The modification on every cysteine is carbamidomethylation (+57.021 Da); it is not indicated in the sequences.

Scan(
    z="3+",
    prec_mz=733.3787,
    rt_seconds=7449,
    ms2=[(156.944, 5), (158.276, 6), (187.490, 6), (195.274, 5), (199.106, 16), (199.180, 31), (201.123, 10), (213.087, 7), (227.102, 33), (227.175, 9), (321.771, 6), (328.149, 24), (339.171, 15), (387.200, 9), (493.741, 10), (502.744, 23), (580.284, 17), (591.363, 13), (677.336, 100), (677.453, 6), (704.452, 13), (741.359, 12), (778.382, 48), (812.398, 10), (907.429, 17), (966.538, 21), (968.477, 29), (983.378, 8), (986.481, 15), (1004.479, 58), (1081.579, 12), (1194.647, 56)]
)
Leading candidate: LLGVAHLFDLDPETPANGYR (prob. 90%)
Modified residues: none
Formula: C100H152N26O30
Theoretical neutral mass: 2197.1168 Da
Precursor error: -1.1 ppm
Matched intensity: 81%
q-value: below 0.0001
Source protein: Hormone-sensitive lipase (LIPE, Q05469)
Position in protein: 355-374
Organism: Homo sapiens
Order taken from the database: G3-H6, F8-D9, L10-D11, A16-R20
Marked peaks: 580.284: y5+ | 677.336: y6+ | 339.171: y6++ | 778.382: y7+ | 907.429: y8+ | 1004.479: y9+ | 502.744: y9++ | 986.481: y18++ | 227.175: b2+ | 591.363: b6+ | 704.452: b7+ | 966.538: b9+ | 1194.647: b11+ | 493.741: y9-H2O++ | 199.180: a2+ | 199.106: int TP | 213.087: int DP | 227.102: int PE | 328.149: int PET

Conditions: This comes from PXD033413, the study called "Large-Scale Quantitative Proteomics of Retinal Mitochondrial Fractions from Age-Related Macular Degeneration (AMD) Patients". In terms of species, the sample is from Homo sapiens. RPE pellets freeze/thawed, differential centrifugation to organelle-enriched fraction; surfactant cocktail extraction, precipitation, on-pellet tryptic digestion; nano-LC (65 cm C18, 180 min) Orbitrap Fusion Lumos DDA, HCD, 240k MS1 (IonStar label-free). The sample: material: retinal pigment epithelium, organelle-enriched fraction; clinical group: no AMD (Minnesota Grading System stage 1). Protein digestion was performed with trypsin. Analysis was carried out on Orbitrap Fusion Lumos.